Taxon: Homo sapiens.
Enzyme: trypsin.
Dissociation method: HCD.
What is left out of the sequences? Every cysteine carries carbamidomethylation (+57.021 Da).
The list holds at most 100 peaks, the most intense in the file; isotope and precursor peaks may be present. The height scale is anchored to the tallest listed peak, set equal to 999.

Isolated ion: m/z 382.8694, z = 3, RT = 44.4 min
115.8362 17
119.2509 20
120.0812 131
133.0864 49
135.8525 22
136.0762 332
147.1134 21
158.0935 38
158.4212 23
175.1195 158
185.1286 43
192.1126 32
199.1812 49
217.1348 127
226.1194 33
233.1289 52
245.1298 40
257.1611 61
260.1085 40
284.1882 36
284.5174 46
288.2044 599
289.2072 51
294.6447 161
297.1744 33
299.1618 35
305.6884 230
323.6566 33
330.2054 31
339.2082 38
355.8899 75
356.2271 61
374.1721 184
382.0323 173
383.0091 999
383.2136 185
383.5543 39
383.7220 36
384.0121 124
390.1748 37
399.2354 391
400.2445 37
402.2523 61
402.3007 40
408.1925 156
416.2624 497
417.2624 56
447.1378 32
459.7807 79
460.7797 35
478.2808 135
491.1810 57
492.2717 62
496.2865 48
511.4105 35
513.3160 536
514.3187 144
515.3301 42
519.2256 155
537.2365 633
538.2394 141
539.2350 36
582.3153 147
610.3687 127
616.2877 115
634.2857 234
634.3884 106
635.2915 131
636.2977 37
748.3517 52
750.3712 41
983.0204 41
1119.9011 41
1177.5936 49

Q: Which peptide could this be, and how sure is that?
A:
1. YPFEPPQIR, firm

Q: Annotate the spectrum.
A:
* 120.0812 = immonium F
* 136.0762 = immonium Y
* 158.0935 = y1-NH3
* 175.1195 = y1
* 217.1348 = int PF-CO
* 226.1194 = int PQ
* 233.1289 = a2
* 245.1298 = int PF
* 257.1611 = y4²⁺
* 288.2044 = y2
* 289.2072 = y2 isotope
* 297.1744 = y5-NH3²⁺
* 305.6884 = y5²⁺
* 374.1721 = int PFE
* 399.2354 = y3-NH3
* 408.1925 = b3
* 416.2624 = y3
* 417.2624 = y3 isotope
* 492.2717 = y8²⁺
* 496.2865 = y4-NH3
* 513.3160 = y4
* 514.3187 = y4 isotope
* 519.2256 = b4-H2O
* 537.2365 = b4
* 538.2394 = b4 isotope
* 610.3687 = y5
* 634.2857 = b5
* 635.2915 = b5 isotope
* 636.2977 = b5 2nd isotope

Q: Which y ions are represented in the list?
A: y1, y2, y3, y4, y5 and y8.